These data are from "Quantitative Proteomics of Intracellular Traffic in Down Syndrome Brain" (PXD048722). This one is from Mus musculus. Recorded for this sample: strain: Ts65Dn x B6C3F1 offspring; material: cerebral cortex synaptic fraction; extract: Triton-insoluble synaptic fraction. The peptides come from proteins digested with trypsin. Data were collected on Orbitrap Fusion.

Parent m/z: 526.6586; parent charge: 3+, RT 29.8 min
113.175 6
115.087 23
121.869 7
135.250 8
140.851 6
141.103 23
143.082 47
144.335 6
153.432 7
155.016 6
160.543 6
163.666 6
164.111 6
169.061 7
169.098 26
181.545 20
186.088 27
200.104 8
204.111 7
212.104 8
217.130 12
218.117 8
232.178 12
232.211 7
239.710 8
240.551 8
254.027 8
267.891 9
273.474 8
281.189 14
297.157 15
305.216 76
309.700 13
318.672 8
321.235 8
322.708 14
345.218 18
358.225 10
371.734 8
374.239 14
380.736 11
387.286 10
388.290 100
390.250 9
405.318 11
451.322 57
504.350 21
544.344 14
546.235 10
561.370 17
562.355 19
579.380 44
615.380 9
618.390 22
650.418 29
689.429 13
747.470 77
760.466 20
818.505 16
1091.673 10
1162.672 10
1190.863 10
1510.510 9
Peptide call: AAGQK(+304.21)APAQK(+304.21)
How sure: 99%
Formula: C57[13C]14H122N16[15N]4O19 | Theoretical neutral mass: 1576.9546 Da | Precursor error: -0.4 ppm | Bonds covered: 7 of 9 | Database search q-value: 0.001 | Measured neutral mass: 1576.954 Da
Fragment ions: [(115.09, "a2+"), (143.08, "b2+"), (200.10, "b3+"), (297.16, "int PAQ"), (305.22, "whole tag"), (371.73, "b5-H2O++"), (374.24, "y4++"), (380.74, "b5++"), (451.32, "y1+"), (561.37, "y2-H2O+"), (562.36, "y2-NH3+"), (579.38, "y2+"), (618.39, "int GQK(+304.21)"), (650.42, "y3+"), (689.43, "int AGQK(+304.21)"), (747.47, "y4+"), (760.47, "b5+"), (818.51, "y5+")]